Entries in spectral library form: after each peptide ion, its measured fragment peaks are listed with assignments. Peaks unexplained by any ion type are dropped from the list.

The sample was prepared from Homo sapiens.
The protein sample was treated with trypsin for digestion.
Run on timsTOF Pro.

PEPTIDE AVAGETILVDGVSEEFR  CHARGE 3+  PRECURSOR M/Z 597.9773
mz: 288.120; intensity: 25; ion: int. GET / mz: 322.189; intensity: 93; ion: y2
mz: 359.158; intensity: 34; ion: int. AGET / mz: 410.202; intensity: 26; ion: b5-H2O
mz: 428.214; intensity: 38; ion: b5 / mz: 451.231; intensity: 122; ion: y3
mz: 511.250; intensity: 83; ion: b6-H2O / mz: 529.264; intensity: 132; ion: b6
mz: 580.273; intensity: 189; ion: y4 / mz: 614.351; intensity: 73; ion: a7
mz: 624.337; intensity: 195; ion: b7-H2O / mz: 642.348; intensity: 205; ion: b7
mz: 649.297; intensity: 54; ion: y5-H2O / mz: 650.278; intensity: 57; ion: y5-NH3
mz: 667.304; intensity: 999; ion: y5 / mz: 737.419; intensity: 84; ion: b8-H2O
mz: 755.428; intensity: 177; ion: b8 / mz: 766.372; intensity: 124; ion: y6
mz: 823.395; intensity: 360; ion: y7 / mz: 854.502; intensity: 28; ion: b9
mz: 920.413; intensity: 39; ion: y8-H2O / mz: 938.420; intensity: 604; ion: y8
mz: 1019.480; intensity: 65; ion: y9-H2O / mz: 1026.547; intensity: 43; ion: b11
mz: 1037.489; intensity: 264; ion: y9 / mz: 1150.573; intensity: 115; ion: y10
ID confidence: secure, 99%

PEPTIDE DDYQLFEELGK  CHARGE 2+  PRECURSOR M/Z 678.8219
mz: 203.069; intensity: 62; ion: a2 / mz: 292.131; intensity: 112; ion: int. YQ
mz: 317.220; intensity: 183; ion: y3 / mz: 394.127; intensity: 224; ion: b3
mz: 406.160; intensity: 109; ion: int. FEE / mz: 428.251; intensity: 40; ion: y4-H2O
mz: 446.262; intensity: 110; ion: y4 / mz: 504.174; intensity: 91; ion: b4-H2O
mz: 520.244; intensity: 76; ion: int. DYQL / mz: 522.185; intensity: 117; ion: b4
mz: 575.307; intensity: 296; ion: y5 / mz: 635.260; intensity: 68; ion: b5
mz: 722.373; intensity: 999; ion: y6 / mz: 818.445; intensity: 48; ion: y7-NH3
mz: 835.458; intensity: 971; ion: y7 / mz: 945.505; intensity: 82; ion: y8-H2O
mz: 946.492; intensity: 304; ion: y8-NH3 / mz: 963.513; intensity: 282; ion: y8
mz: 1126.578; intensity: 65; ion: y9
ID confidence: secure, 99%

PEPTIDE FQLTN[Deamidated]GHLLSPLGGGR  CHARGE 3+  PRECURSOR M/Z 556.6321
mz: 259.108; intensity: 190; ion: b2-NH3 / mz: 276.134; intensity: 235; ion: b2
mz: 346.185; intensity: 166; ion: y4 / mz: 389.221; intensity: 205; ion: b3
mz: 459.273; intensity: 151; ion: y5 / mz: 494.790; intensity: 182; ion: y10-H2O++
mz: 503.796; intensity: 216; ion: y10++ / mz: 550.960; intensity: 238; ion: precursor-NH3+++
mz: 640.342; intensity: 385; ion: y13++ / mz: 643.355; intensity: 999; ion: y7
mz: 696.886; intensity: 977; ion: y14++ / mz: 756.436; intensity: 876; ion: y8
mz: 869.524; intensity: 266; ion: y9 / mz: 1063.591; intensity: 132; ion: y11
ID confidence: probable, 95%